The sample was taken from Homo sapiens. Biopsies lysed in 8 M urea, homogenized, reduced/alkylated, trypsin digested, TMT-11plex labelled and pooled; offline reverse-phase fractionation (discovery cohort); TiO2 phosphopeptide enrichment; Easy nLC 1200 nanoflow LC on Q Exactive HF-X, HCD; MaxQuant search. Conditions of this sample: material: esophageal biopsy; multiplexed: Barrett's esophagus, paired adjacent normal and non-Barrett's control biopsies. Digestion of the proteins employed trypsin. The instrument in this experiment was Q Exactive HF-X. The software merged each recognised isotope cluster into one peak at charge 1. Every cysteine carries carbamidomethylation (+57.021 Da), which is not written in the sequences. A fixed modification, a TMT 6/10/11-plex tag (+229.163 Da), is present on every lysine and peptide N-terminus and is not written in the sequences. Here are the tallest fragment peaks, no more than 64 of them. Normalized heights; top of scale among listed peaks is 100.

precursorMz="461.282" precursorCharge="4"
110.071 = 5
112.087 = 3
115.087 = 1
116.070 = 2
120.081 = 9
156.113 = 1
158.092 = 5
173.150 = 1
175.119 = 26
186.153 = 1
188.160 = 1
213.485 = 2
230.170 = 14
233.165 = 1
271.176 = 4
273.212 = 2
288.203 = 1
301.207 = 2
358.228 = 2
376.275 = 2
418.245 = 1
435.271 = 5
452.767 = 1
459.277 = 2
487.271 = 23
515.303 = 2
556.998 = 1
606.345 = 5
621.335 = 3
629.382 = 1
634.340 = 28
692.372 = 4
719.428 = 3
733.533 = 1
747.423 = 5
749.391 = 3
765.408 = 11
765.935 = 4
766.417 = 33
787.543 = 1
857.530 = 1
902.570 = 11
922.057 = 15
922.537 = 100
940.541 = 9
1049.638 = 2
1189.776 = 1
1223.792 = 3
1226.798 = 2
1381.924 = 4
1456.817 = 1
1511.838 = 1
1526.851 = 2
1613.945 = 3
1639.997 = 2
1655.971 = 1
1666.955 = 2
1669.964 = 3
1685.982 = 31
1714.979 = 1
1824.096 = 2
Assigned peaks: {"y1": 175.119, "y6": 940.541, "b3": 787.543, "b4": 902.570, "b5": 1049.638, "y1-NH3": 158.092, "y6-H2O": 922.537, "immonium R-NH3": 112.087, "immonium F": 120.081, "whole tag": 230.170}
Best match: SLKDFSSSKR - 90%
Intensity explained: 43%
Bonds covered: 4 of 9
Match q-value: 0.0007
Species: Homo sapiens
Measured neutral mass: 1841.099 Da
Residues whose order the peaks leave open: S1-K3, S6-K9